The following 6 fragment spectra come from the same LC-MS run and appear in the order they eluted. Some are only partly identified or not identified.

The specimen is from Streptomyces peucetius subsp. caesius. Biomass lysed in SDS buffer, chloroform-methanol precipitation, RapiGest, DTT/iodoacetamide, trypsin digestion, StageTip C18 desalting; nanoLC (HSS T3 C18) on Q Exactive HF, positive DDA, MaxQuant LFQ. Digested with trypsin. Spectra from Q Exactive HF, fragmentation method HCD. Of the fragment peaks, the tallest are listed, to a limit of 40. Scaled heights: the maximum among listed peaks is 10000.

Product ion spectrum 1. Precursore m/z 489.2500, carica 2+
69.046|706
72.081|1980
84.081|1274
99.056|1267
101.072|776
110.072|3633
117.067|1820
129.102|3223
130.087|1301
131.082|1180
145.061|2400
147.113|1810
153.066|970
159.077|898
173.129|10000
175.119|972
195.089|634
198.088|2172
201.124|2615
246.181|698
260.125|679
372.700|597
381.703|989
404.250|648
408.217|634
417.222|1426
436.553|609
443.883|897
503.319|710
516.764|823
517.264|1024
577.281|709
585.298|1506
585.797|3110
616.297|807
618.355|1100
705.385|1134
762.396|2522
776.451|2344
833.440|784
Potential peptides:
#1 GSAGSDEKVK: 99%
Modifications: none
Peak labels:
y1-H2O	129.102
y7	762.396
b2	145.061
b3-H2O	198.088
Imm-V	72.081
a2	117.067
y1	147.113
y8^2+	417.222
y1-NH3	130.087
Imm-K-NH3	84.081
y6	705.385
y7^2+	381.703
y8	833.440
y4	503.319
y2	246.181
y8-H2O^2+	408.217
y7-H2O^2+	372.700

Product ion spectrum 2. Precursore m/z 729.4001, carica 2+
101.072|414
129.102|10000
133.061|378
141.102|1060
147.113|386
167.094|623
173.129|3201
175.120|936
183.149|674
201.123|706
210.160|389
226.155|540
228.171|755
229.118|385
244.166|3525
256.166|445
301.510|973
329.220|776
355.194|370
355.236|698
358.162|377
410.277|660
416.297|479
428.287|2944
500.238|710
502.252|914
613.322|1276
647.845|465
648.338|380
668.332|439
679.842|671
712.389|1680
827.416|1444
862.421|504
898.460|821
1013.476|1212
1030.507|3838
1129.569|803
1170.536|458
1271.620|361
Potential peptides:
#1 TVKVPAH[+57.0215]HLVDAN: 70%
Peak labels:
y9	1030.507
a2	173.129
b4	428.287
int PAH[+57.0215]HLV	712.389
int PAH[+57.0215]HL	613.322
y9-NH3	1013.476
y10	1129.569
b3	329.220
int PAH[+57.0215]H	500.238
b2	201.123
b4-H2O	410.277
y7	862.421
y6	668.332
y1	133.061

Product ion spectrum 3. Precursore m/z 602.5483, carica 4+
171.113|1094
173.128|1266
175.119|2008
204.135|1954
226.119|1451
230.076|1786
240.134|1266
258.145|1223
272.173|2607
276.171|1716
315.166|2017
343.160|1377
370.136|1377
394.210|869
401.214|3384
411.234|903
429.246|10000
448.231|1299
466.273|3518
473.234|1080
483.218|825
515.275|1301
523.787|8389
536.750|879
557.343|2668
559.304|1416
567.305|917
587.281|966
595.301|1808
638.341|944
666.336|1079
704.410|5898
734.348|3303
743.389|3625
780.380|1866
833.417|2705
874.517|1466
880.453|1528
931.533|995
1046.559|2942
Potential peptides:
#1 RGAYFANPC[+57.0215]FTQIHPTC[+57.0215]IPR via the M+1 peak: 90%
Modifications: carbamidomethylation on C9 and carbamidomethylation on C17
Peak labels:
y6	743.389
y2	272.173
y1	175.119
b7	780.380
b5	595.301
y7	880.453
b4	448.231
b6	666.336
a6	638.341
a5	567.305

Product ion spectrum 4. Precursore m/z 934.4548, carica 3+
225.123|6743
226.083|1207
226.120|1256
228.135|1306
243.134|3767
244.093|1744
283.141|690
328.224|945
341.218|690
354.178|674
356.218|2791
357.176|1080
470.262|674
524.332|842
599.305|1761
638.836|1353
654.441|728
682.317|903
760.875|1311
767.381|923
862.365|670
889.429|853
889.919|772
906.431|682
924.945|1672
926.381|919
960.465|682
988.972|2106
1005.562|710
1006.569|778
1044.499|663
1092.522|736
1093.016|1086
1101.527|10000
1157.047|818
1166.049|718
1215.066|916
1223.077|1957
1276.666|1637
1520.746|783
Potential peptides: not identified

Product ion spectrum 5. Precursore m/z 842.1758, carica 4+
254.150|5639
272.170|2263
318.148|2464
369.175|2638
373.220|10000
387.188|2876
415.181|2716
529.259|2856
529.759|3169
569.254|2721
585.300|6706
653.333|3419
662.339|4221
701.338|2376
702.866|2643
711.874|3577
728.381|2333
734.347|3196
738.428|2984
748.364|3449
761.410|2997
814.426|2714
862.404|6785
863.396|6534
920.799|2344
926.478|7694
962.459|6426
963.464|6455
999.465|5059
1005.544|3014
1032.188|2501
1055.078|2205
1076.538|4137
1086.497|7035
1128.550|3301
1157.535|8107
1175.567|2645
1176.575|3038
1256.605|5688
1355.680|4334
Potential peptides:
#1 GTLDAEPPLTWRDDAAVTVVVASHNYPDTPR via the M+2 peak: 90%
Modifications: none
Peak labels:
y3	373.220
y10	1157.535
y25^3+	926.478
y9	1086.497
y7	862.404
y5	585.300
y11	1256.605
b3-H2O	254.150
y8	999.465
y12	1355.680
y6	748.364
y21-NH3^2+	1176.575
b4	387.188
b6-H2O	569.254
b4-H2O	369.175
y2	272.170

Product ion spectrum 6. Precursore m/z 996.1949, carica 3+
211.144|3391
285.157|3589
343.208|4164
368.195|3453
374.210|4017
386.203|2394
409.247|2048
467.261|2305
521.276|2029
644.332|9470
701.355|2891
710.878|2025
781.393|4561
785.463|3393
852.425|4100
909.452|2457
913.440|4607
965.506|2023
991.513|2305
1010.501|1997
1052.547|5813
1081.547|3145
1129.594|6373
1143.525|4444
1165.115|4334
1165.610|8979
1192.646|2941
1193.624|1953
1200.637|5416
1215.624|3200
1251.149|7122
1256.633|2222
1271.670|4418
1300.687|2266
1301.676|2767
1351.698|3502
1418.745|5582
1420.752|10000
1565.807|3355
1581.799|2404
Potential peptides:
#1 VGQTVATPRPGQPFEPSALSLAHPWWR via the M+1 peak: 99%
Modifications: none
Peak labels:
y12	1420.752
y4	644.332
y20^2+ M+1	1165.610
y22^2+	1251.149
y8	1052.547
b14-H2O	1418.745
y5	781.393
b13-H2O	1271.670
y20^2+	1165.115
y6	852.425
b3	285.157
b4-H2O	368.195
b15	1565.807
y21^2+	1215.624
b12	1192.646
b4	386.203
b5-H2O	467.261
y23^2+	1300.687
y12^2+	710.878
y7	965.506